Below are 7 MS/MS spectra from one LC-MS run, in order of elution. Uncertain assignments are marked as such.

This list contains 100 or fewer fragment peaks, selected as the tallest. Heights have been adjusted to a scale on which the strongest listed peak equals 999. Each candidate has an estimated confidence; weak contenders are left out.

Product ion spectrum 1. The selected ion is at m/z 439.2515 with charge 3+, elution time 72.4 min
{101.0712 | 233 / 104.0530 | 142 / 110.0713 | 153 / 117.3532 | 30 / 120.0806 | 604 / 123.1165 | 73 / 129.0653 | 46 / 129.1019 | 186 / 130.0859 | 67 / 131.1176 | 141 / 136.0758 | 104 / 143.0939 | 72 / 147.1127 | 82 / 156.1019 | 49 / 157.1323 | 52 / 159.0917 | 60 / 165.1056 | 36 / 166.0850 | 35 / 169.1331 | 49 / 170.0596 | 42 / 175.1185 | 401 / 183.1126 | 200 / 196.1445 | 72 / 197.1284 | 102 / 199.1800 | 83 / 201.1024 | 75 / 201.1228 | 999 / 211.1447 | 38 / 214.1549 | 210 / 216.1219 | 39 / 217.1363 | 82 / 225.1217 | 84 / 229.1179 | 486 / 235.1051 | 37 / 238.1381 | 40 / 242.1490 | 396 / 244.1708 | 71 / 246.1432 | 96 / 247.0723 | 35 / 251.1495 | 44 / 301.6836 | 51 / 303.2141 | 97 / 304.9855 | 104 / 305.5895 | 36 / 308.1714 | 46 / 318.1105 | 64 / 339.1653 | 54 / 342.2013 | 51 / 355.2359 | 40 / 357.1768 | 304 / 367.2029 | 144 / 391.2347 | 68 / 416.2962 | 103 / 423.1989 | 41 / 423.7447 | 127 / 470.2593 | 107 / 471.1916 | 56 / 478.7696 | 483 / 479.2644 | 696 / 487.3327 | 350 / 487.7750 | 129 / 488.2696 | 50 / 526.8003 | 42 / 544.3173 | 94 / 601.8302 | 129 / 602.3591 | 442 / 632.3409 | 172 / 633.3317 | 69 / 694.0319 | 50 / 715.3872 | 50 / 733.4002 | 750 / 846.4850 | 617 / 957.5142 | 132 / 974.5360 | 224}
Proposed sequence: QLVTDGVLEGRK at M+1, 0.45
Annotation:
478.7696  y9-H2O 2+
602.3591  y5
242.1490  b2
101.0712  a1
974.5360  y9
214.1549  a2
129.1019  y1-H2O
957.5142  y9-NH3
487.7750  y9 2+
303.2141  y2
225.1217  b2-NH3
147.1127  y1
130.0859  y1-NH3
342.2013  internal VLE
301.6836  y5 2+

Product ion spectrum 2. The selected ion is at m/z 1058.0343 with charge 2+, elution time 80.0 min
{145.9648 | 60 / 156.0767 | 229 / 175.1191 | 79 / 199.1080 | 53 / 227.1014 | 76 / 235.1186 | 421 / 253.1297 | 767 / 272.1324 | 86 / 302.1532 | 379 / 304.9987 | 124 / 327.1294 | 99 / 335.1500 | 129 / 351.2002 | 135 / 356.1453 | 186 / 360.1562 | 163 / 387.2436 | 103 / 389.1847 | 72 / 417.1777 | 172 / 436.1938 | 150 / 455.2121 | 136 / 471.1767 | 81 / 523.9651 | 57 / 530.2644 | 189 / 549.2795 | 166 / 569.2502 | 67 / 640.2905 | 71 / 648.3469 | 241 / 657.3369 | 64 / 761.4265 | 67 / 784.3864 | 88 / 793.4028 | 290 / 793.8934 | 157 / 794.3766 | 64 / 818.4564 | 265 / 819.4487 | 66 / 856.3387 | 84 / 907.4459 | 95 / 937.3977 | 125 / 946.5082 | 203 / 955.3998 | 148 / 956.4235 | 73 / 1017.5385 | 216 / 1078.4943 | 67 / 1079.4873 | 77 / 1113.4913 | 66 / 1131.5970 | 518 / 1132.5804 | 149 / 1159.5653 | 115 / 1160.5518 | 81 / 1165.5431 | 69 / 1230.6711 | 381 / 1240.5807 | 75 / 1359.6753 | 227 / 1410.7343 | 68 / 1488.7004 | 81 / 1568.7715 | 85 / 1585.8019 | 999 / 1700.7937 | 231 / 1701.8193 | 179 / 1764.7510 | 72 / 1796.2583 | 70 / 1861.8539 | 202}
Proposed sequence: unidentified

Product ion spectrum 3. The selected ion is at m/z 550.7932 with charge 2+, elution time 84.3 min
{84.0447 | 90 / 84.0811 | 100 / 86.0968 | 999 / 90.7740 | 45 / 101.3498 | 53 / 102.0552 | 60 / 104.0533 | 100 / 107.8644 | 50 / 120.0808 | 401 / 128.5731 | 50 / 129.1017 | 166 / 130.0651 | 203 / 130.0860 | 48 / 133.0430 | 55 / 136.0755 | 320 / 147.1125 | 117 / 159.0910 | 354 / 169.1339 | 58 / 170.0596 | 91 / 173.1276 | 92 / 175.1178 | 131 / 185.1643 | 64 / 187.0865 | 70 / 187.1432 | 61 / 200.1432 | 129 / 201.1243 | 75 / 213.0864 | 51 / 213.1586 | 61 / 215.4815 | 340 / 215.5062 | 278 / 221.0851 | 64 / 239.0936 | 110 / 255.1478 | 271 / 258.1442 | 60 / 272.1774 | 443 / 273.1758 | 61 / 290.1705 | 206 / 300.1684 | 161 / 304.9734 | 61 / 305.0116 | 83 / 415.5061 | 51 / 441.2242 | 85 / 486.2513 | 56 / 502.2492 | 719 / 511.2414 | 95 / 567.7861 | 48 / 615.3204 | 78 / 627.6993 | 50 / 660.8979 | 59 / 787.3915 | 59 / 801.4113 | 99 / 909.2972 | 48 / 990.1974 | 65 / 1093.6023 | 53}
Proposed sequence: WLWIPDE(me)K, 0.65; alternatively WLWIPD(me)EK, 0.20
Annotation for the first candidate:
86.0968  imm. L/I
502.2492  y4
272.1774  a2
159.0910  imm. W
290.1705  y2
129.1017  y1-H2O
300.1684  b2
147.1125  y1
84.0811  imm. K-NH3
801.4113  y6
486.2513  b3
213.0864  internal PD
130.0860  y1-NH3

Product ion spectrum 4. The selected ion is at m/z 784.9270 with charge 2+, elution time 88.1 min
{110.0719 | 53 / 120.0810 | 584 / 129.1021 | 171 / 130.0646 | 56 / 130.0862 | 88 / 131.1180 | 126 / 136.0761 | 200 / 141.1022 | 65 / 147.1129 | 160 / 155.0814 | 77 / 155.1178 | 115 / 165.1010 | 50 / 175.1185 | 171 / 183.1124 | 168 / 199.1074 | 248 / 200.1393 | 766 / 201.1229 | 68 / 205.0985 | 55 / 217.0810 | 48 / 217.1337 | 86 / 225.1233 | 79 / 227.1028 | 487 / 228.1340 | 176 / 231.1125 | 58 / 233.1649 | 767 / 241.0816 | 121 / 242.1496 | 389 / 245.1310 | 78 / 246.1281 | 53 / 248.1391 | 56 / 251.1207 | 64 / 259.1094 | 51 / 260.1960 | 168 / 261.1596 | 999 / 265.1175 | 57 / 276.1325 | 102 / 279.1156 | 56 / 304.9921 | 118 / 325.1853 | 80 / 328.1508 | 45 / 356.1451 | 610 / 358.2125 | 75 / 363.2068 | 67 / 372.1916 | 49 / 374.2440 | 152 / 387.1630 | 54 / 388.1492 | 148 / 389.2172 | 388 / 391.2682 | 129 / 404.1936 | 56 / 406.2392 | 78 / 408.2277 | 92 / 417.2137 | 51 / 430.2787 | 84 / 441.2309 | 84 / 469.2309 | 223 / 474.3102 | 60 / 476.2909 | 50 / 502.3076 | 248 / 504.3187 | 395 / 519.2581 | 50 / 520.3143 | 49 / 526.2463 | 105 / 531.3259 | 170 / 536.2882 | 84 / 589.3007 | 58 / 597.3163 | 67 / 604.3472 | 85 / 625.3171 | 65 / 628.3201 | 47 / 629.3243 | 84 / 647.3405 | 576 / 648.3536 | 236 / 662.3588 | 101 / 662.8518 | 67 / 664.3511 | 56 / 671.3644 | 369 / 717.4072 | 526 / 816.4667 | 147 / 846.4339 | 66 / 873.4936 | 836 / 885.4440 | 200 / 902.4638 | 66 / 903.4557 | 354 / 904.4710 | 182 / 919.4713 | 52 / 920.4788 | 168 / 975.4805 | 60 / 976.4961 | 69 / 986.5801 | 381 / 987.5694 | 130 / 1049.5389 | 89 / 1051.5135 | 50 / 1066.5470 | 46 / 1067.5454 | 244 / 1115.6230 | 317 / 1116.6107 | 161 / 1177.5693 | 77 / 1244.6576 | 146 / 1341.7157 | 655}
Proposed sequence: not identified

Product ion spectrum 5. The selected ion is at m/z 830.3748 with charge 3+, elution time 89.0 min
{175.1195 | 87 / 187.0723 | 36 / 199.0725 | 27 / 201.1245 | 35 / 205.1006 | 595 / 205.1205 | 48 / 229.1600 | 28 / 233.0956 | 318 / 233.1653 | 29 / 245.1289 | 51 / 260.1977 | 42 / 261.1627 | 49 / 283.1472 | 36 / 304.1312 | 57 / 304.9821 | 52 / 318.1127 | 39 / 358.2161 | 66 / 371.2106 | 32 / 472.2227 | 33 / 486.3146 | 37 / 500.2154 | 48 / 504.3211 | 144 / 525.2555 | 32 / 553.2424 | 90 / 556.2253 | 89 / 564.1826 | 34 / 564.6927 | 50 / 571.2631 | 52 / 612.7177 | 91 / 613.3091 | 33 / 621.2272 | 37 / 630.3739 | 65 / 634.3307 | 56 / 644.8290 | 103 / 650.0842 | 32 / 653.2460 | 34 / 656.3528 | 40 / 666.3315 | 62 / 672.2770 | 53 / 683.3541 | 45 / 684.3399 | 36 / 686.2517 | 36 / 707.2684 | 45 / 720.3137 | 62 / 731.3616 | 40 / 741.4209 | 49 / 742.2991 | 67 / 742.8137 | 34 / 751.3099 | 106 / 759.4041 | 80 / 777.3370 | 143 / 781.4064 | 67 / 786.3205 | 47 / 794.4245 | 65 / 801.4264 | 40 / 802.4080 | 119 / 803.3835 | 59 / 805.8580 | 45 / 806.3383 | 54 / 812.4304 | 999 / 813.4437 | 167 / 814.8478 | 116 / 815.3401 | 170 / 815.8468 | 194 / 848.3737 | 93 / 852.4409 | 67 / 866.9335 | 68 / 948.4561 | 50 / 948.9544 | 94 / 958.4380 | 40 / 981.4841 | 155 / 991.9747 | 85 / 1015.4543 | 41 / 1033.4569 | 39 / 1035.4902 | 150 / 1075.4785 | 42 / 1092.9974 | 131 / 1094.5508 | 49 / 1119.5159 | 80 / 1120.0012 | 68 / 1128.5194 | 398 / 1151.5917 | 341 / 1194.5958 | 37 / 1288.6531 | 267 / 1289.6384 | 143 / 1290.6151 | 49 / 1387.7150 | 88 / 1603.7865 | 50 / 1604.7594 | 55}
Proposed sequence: TMADSSYESEVHGIEAFLSMQR at M+1, 0.99
Annotation:
205.1006  a2
1128.5194  y20 2+
1151.5917  y10
233.0956  b2
1288.6531  y11
981.4841  y8
1035.4902  y18 2+
1092.9974  y19 2+
802.4080  y14 2+
644.8290  y11 2+
948.9544  y16 2+ 13C
1387.7150  y12
175.1195  y1
991.9747  y17 2+
1119.5159  y20-H2O 2+
866.9335  y15 2+
1120.0012  y20-NH3 2+
781.4064  y6
852.4409  y7
304.1312  b3
634.3307  y5
1603.7865  y14
948.4561  y16 2+
261.1627  internal FL
1094.5508  y9
318.1127  internal MAD
187.0723  internal AD
201.1245  internal LS
233.1653  internal FL-CO

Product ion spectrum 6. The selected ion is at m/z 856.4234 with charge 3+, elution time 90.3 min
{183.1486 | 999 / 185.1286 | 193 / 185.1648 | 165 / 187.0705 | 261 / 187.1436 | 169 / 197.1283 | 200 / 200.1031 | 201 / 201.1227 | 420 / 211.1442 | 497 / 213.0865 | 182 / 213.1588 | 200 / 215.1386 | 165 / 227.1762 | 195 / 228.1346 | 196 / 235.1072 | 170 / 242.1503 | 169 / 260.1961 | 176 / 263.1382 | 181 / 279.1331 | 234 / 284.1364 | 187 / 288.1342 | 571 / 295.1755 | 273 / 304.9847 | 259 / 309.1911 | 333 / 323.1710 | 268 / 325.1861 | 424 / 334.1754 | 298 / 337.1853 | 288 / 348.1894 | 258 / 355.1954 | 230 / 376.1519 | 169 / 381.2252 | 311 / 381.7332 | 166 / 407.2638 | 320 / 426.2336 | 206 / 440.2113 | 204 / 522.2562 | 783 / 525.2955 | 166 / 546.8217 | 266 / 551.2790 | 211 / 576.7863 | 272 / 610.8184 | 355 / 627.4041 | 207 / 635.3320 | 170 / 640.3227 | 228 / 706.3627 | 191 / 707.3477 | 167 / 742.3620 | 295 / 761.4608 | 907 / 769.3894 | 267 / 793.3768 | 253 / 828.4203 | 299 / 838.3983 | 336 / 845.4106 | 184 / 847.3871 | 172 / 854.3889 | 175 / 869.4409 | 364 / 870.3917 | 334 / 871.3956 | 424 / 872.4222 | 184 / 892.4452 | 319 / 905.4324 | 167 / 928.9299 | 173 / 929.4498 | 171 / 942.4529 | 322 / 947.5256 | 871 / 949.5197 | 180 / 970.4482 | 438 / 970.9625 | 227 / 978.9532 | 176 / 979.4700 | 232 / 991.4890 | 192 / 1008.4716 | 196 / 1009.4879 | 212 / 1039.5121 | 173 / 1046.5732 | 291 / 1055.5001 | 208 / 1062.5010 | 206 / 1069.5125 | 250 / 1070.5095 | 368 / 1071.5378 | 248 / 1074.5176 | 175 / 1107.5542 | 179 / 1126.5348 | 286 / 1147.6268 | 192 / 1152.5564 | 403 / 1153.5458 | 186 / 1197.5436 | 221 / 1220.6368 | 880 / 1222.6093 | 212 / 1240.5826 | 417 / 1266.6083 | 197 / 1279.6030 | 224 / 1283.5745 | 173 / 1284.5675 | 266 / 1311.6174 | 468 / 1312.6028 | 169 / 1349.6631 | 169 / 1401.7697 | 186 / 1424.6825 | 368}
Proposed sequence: QLQSEVGEAQFEPC(cam)QLLLDYAK at M+1, 0.45
Annotation:
1220.6368  y10
201.1227  y2-NH3
1070.5095  b10
610.8184  y10 2+
942.4529  b9
742.3620  b7
1055.5001  y18 2+
440.2113  b4-NH3
854.3889  b8-NH3
1349.6631  y11
242.1503  b2

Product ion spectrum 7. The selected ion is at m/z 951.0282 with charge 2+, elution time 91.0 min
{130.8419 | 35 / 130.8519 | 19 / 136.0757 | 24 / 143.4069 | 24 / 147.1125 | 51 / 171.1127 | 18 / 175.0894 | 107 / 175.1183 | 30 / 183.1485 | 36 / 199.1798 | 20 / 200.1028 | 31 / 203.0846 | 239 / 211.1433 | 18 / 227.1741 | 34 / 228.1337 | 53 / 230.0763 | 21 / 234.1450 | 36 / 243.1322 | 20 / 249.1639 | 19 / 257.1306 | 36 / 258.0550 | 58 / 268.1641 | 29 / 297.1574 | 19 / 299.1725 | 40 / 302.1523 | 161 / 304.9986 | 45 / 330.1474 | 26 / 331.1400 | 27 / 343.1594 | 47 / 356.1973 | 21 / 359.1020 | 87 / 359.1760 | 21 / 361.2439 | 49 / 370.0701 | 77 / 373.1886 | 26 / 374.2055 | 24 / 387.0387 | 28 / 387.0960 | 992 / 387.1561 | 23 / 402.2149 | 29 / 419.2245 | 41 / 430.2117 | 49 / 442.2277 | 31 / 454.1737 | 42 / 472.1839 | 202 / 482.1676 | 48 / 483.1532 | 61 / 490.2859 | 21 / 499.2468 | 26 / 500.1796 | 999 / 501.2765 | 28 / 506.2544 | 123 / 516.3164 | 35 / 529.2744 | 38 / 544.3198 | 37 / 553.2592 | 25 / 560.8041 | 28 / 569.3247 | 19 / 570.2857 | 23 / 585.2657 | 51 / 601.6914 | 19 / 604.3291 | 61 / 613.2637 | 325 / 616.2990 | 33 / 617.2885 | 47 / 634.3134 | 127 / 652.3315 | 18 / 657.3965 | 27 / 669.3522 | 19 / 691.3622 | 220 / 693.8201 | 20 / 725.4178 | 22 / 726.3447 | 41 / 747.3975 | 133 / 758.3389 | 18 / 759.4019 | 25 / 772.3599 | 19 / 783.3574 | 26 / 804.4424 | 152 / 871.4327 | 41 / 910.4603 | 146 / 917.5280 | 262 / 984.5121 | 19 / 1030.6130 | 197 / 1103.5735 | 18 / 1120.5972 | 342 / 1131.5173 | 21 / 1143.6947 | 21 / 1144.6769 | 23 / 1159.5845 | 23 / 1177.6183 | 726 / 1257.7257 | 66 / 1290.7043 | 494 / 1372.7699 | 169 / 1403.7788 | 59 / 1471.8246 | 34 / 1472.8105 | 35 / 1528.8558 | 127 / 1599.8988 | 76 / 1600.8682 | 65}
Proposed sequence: unknown

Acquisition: Digestion protease: trypsin. Run on Q Exactive HF-X, fragmented with HCD.